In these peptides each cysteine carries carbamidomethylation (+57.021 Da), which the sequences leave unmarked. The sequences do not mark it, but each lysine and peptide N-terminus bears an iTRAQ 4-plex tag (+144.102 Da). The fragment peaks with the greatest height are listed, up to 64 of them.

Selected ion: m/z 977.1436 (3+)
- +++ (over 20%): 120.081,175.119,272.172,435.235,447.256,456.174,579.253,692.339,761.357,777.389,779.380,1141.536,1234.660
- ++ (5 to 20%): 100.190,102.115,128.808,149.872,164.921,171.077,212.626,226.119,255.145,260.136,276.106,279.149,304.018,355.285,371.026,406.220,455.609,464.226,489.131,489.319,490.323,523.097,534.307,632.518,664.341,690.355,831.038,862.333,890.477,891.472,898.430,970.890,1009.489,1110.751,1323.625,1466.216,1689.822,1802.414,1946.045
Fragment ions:
175.12,y1 +R
272.17,y2 +P
435.24,y3 +Y
534.31,y4 +V
1234.66,y10
1689.82,y14
260.14,b1 +D
464.23,b3 +FG
579.25,b4 +D
692.34,b5 +L
1141.54,b9
255.15,y2-NH3
761.36,b6-H2O
664.34,a5
226.12,int PQ
456.17,int PQDD
120.08,F immonium
Ranked matches:
1) DFGDLSFTNVPQDDPYNNLVVYPR (prob. 99%)
PTMs: only the fixed ones | Elemental formula: C130[13C]3H193N32[15N]O42 | Calculated mass: 2928.4052 Da | Explained intensity: 55% | Bond coverage: 11 of 23 | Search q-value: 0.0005 | Neutral mass: 2928.409 Da | Residues the ladder does not order: F2-G3, S6-N9, P11-D14, P15-V20

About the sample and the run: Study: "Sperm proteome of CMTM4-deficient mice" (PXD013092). Sample source (organism): Mus musculus. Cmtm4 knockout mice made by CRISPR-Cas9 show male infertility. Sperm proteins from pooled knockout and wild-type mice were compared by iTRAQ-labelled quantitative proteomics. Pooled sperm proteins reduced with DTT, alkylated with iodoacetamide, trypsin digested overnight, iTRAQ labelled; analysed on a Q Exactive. Digest: trypsin. Acquired on Q Exactive.